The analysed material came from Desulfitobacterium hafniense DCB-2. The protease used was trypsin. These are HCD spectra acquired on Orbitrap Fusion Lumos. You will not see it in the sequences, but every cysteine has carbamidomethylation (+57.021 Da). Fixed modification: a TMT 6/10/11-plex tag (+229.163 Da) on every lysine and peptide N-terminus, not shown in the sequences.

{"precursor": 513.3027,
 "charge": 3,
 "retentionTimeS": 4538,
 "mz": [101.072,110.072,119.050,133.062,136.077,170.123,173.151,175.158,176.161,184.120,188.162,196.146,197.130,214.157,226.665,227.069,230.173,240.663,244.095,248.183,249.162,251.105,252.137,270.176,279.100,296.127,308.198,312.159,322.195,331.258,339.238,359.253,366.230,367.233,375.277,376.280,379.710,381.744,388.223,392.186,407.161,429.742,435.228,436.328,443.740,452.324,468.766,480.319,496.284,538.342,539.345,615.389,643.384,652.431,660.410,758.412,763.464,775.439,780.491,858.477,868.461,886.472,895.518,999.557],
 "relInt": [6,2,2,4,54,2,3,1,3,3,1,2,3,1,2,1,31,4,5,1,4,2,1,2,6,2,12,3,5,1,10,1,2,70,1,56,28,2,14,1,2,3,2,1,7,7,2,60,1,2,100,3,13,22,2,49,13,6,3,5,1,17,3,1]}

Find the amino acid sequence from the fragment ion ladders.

With a charge of 3+, the precursor at m/z 513.3027 amounts to 1536.886 Da as a neutral molecule.

Stepping through the y ions from the C-terminus, beginning from water plus a proton (19.018):
y1 376.280: +357.262 = K(+229.16)
y2 539.345: +163.065 = Y
y3 652.431: +113.086 = L/I
y4 780.491: +128.060 = Q
y5 895.518: +115.027 = D
Final y -> MH+: 642.38 = a stretch that the mass alone does not identify

The b-ion series, read from the N-terminus, with a start of 1.007 (one proton):
b1 367.233: +366.226 = H with the terminal +229.16
b2 480.319: +113.086 = L/I
b3 643.384: +163.065 = Y
b4 758.412: +115.028 = D
b5 886.472: +128.060 = Q
b6 999.557: +113.085 = L/I
What is left from the last b ion to MH+ less water: 520.33 = possibly K(+229.16) + Y

Calculated mass 1536.871 Da; matched peptide HLYDQLYK. The mass differences alone cannot distinguish L from I.

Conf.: 0.99
Annotated peaks:
y2	539.345
b1	367.233
b2	480.319
y1	376.280
imm Y	136.077
b4	758.412
whole tag	230.173
b4(2+)	379.710
y3	652.431
b5	886.472
b3	643.384
y4-NH3	763.464
a1	339.238
b5(2+)	443.740
a2	452.324
imm Q	101.072
int YD	279.100
int DQ	244.095
b3(2+)	322.195
a5	858.477
b2(2+)	240.663
y4	780.491
y5	895.518
a3	615.389
b1(2+)	184.120
imm H	110.072
y2(2+)	270.176
int YD-CO	251.105
int YDQ	407.161
b5-NH3(2+)	435.228
y1-NH3	359.253
int LYD	392.186
b5-H2O	868.461
b6	999.557